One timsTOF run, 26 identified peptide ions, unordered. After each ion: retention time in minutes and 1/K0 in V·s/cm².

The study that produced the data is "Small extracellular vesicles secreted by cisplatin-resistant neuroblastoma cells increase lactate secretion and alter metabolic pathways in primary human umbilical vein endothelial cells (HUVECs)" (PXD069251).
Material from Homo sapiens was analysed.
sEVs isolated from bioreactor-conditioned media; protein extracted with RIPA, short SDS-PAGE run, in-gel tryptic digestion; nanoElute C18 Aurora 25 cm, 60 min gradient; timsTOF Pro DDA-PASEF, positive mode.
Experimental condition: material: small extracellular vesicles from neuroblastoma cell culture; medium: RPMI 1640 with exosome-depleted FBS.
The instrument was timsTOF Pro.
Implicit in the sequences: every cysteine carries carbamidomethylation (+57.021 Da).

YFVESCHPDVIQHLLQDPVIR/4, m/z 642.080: 43.6 min, 1/K0 0.930
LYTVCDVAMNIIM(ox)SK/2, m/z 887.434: 48.9 min, 1/K0 1.088
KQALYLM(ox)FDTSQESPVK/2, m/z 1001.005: 31.6 min, 1/K0 1.153
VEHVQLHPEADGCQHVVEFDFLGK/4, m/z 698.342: 33.8 min, 1/K0 0.965
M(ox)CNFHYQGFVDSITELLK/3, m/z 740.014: 52.6 min, 1/K0 0.887
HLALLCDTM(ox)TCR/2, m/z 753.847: 21.6 min, 1/K0 1.002
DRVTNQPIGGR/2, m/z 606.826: 10.3 min, 1/K0 0.877
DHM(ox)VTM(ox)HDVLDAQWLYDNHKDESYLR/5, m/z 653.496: 32.7 min, 1/K0 0.887
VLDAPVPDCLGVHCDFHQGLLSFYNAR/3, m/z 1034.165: 45.3 min, 1/K0 1.048
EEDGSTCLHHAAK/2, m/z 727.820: 9.0 min, 1/K0 0.981
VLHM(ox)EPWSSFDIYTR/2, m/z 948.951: 38.2 min, 1/K0 1.125
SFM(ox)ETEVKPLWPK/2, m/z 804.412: 30.2 min, 1/K0 1.049
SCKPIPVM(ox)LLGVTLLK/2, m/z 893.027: 46.5 min, 1/K0 1.125
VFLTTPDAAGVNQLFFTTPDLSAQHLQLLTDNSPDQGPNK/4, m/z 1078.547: 55.8 min, 1/K0 1.169
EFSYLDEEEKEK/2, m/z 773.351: 21.2 min, 1/K0 1.043
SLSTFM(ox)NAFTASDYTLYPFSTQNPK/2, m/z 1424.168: 51.1 min, 1/K0 1.374
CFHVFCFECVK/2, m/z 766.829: 34.2 min, 1/K0 1.018
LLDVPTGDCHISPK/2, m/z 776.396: 25.1 min, 1/K0 1.050
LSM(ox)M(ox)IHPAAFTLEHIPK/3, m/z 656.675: 30.3 min, 1/K0 0.930
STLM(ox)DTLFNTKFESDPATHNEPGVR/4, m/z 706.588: 33.6 min, 1/K0 0.942
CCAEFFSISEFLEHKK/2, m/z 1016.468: 41.9 min, 1/K0 1.246
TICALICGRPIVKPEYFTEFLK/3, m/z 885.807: 47.6 min, 1/K0 1.043
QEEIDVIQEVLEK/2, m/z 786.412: 46.6 min, 1/K0 1.037
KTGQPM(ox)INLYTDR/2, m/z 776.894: 19.9 min, 1/K0 1.011
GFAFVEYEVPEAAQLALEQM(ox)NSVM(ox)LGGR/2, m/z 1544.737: 54.4 min, 1/K0 1.395
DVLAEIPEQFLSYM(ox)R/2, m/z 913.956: 52.3 min, 1/K0 1.109